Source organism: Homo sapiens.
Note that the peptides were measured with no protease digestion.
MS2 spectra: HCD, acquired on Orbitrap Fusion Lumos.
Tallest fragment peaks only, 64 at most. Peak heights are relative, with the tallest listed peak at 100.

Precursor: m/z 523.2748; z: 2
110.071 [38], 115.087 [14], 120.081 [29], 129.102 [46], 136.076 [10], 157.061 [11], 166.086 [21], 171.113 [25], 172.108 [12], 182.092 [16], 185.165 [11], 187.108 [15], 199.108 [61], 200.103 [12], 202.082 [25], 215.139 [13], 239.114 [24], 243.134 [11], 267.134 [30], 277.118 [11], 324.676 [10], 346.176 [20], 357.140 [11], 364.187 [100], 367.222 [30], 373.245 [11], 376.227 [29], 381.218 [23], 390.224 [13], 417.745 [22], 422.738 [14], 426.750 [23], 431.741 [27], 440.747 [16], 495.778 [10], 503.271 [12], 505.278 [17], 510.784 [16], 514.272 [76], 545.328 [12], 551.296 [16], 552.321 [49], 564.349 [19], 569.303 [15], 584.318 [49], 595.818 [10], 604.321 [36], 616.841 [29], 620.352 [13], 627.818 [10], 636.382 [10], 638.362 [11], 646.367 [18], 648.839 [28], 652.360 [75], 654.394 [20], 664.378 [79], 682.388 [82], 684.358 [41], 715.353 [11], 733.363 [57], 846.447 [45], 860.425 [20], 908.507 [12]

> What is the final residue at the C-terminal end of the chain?
It is tryptophan (W).

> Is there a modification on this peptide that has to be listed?
Nope.

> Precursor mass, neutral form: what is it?
Evaluating 2 × (m/z − 1.00728) gives 1044.535 Da.

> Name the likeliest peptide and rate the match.
QAIETARAW 0.99

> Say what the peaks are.
172.108: a2; 182.092: b2-H2O; 200.103: b2; 503.271: y4; 514.272: prec-H2O(2+); 604.321: y5; 715.353: y6-H2O; 733.363: y6; 846.447: y7
Probably co-isolated: HTKTTLPTF, 2+, precursor 523.29. Ions: 166.086: y1; 239.114: b2; 267.134: y2; 364.187: y3; 569.303: b5; 682.388: b6; 908.507: y8